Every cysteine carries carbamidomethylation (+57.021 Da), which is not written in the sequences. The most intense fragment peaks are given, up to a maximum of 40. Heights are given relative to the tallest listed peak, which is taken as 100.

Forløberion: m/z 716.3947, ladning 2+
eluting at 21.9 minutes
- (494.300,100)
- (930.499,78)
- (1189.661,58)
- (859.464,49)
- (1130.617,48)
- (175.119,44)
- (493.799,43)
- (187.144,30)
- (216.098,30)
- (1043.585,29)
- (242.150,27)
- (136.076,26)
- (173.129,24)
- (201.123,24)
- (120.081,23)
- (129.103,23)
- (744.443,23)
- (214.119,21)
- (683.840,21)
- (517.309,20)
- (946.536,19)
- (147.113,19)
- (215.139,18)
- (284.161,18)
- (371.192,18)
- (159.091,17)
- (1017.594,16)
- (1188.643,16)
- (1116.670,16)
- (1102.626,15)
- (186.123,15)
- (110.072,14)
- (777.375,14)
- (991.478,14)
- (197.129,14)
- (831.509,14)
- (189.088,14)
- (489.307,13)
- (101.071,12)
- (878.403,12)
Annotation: {"175.119": "y1", "517.309": "y5", "744.443": "y7", "859.464": "y8", "930.499": "y9", "1043.585": "y10", "1130.617": "y11", "189.088": "b2", "284.161": "b3-H2O", "371.192": "b4-H2O"}
Interpretation: TSLSLADNIATAVR
Reliability: firm, 99%
Could also be: n/a
Formula: C60H106N18O22 | Theoretical neutral mass: 1430.7729 Da | Bonds covered: 8 of 13 | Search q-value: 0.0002 | From protein: Methyl-accepting chemotaxis protein (VC_A0031, Q9KND4) | Residues: 47-60 | Taxon: Vibrio cholerae | Precursor neutral mass: 1430.775 Da

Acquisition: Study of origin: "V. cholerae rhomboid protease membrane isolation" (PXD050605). organism=Vibrio cholerae O1 biovar El Tor str. N16961. The proteins were cleaved with trypsin. Data were collected on Orbitrap Fusion Lumos.